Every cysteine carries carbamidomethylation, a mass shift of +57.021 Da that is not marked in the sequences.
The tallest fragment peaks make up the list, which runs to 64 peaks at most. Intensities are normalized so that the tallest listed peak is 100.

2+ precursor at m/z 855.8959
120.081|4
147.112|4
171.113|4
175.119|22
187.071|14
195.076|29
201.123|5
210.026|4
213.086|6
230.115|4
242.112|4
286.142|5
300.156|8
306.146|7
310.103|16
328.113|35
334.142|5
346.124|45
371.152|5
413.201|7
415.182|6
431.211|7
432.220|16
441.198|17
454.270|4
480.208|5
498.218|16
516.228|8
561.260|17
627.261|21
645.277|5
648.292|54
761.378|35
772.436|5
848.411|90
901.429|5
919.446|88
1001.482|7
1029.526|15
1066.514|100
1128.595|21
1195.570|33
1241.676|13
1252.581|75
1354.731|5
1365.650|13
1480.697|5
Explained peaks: 175.119 is y1 +R | 432.220 is y3 +QE | 561.260 is y4 +E | 648.292 is y5 +S | 761.378 is y6 +L | 848.411 is y7 +S | 919.446 is y8 +A | 1066.514 is y9 +F | 1195.570 is y10 +E | 1252.581 is y11 +G | 1365.650 is y12 +L | 1480.697 is y13 +D | 346.124 is b3 +ETD | 516.228 is b5 +LG | 645.277 is b6 +E | 901.429 is y8-H2O | 213.086 is b2-H2O | 328.113 is b3-H2O | 441.198 is b4-H2O | 498.218 is b5-H2O | 627.261 is b6-H2O | 171.113 is int(LG) | 187.071 is int(GE) | 201.123 is int(SL) | 286.142 is int(DLG) | 300.156 is int(LGE) | 306.146 is int(FAS) | 334.142 is int(GEF) | 415.182 is int(DLGE) | 120.081 is imm(F)
First choice: ETDLGEFASLSEQER (confident, 99%)
PTMs: none
Chemical formula: C71H111N19O30
Precursor mass error: +1.6 ppm
Explained intensity: 83%
Bonds covered: 12 of 14
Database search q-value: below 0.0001
Protein match: Beta-lactamase class B (RAM_02025, A0A9R0NQR1)
Protein positions: 250-264
Organism: Amycolatopsis mediterranei
Residues the ladder does not order: E1-T2, Q13-E14

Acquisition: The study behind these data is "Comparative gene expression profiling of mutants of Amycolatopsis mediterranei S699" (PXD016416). Species sampled: Amycolatopsis mediterranei S699. The proteins were cleaved with trypsin. The instrument was Q Exactive.